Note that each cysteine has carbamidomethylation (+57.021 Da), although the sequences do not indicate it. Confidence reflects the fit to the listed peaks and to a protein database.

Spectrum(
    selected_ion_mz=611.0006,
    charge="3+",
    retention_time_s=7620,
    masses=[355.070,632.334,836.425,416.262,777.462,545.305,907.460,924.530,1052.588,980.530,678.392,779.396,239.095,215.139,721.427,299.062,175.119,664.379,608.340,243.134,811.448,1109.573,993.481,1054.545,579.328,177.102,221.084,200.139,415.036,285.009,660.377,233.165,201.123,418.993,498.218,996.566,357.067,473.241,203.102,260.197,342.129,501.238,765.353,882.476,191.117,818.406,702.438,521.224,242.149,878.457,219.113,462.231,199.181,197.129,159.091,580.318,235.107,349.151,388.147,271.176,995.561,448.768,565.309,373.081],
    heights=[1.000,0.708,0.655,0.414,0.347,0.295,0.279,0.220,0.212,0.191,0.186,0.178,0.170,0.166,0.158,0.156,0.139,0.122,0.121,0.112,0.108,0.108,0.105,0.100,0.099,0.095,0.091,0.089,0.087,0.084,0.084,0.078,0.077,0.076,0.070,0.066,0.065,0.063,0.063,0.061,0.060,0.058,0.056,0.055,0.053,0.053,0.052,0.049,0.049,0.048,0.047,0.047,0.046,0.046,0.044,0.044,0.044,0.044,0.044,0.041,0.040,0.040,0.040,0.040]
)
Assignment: IGAIHSVVFAGFSEGALR
Match confidence: 99%
Calculated mass: 1829.9788 Da
Error: +0.6 ppm
Explained intensity: 48%
Backbone bonds with an ion: 11 of 17
Observed mass: 1829.980 Da
Order not shown by the fragments: I1-A3, I4-S6, G15-L17
Peak assignments:
175.119 → y1+
191.117 → FA-CO internal
219.113 → FA internal
235.107 → FS internal
242.149 → b3+
271.176 → y2-NH3+
416.262 → y4+
545.305 → y5+
579.328 → b6+
632.334 → y6+
660.377 → b7-H2O+
678.392 → b7+
777.462 → b8+
779.396 → y7+
818.406 → y8-H2O+
836.425 → y8+
907.460 → y9+
924.530 → b9+
995.561 → b10+
1052.588 → b11+

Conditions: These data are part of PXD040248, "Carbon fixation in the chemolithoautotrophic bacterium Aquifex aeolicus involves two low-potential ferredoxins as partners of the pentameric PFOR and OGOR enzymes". Sample from Aquifex aeolicus. Conditions of this sample: strain: VF5; material: cells; medium: SME mineral medium with thiosulfate under H2/CO2; time: late exponential phase; extract: total protein extract (5% SDS), S-Trap digestion. The sample was digested using trypsin. Instrument: Q Exactive; fragmentation: HCD.